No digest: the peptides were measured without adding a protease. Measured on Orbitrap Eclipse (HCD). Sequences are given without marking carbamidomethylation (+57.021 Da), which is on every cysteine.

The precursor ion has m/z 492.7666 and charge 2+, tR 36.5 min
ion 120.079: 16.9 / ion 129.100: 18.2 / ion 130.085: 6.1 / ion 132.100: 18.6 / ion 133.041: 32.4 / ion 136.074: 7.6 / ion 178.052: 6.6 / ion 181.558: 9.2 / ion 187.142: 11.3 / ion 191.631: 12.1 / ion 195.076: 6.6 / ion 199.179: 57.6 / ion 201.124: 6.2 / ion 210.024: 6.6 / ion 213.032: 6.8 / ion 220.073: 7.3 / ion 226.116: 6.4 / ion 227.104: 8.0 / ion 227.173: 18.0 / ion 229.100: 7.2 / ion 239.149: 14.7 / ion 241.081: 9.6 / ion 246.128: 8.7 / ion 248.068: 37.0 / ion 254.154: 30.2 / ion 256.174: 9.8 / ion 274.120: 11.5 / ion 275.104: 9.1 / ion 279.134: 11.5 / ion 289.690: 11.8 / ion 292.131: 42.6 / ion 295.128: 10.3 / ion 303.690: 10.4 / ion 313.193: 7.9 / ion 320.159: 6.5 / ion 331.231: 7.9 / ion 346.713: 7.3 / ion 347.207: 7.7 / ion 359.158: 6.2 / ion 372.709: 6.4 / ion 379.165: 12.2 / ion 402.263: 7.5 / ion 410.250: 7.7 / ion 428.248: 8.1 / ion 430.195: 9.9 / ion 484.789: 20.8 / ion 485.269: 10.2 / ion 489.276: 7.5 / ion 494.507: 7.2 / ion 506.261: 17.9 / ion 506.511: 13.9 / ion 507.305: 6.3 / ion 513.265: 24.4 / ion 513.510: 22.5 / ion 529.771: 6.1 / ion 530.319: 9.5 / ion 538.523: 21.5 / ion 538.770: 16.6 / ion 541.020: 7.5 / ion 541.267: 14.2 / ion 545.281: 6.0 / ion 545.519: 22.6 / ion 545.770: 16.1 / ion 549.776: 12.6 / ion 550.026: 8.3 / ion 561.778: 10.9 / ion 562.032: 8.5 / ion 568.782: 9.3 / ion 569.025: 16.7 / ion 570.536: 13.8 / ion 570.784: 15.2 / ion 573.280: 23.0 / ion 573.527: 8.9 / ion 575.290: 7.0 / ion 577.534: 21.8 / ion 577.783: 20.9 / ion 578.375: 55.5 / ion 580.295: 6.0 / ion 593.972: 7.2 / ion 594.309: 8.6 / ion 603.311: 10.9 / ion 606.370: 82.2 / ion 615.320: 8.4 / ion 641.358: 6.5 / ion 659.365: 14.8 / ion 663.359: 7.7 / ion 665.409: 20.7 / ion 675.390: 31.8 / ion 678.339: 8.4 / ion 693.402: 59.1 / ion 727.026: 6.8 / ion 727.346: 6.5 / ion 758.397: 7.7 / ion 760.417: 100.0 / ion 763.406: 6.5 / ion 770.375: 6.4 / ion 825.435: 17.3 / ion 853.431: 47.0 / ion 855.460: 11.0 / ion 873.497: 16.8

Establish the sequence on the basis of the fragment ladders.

Neutral precursor mass: 983.519 Da, from m/z 492.7666 at charge 2+.

Stepping through the y ions from the C-terminus, beginning from water plus a proton (19.018):
y1 132.100: +113.082 = L/I
y2 292.131: +160.031 = C(+57.02)
y3 379.165: +87.034 = S
y5 575.290: +196.125 = perhaps P + V (order unknown)
From: last y ion; to: whole peptide (MH+); difference: 409.24 = an unresolved gap

The b series goes from the N-terminus, and its starting value is a proton (1.007):
b2 256.174: +255.167 = perhaps R + V (order unknown)
b3 313.193: +57.019 = G
b4 410.250: +97.057 = P
b5 507.305: +97.055 = P
b6 606.370: +99.065 = V
b7 693.402: +87.032 = S
b8 853.431: +160.029 = C(+57.02)
MH+ minus water minus the last b ion: 113.08 = L/I

What the steps support is <gap 255.167>GPPVSCL; they leave the rest open. Read L as L or I.

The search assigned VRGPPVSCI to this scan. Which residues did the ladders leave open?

255.167: VR, 255.170 by calculation
Calculated mass 983.522 Da; observed 983.519 Da.

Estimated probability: 0.99
Assignments:
132.100	y1
292.131	y2
379.165	y3
575.290	y5
256.174	b2
313.193	b3
410.250	b4
507.305	b5
254.154	b5²⁺
606.370	b6
303.690	b6²⁺
693.402	b7
347.207	b7²⁺
853.431	b8
274.120	y2-H2O
239.149	b2-NH3
675.390	b7-H2O
578.375	a6
665.409	a7
825.435	a8
133.041	imm C(cam)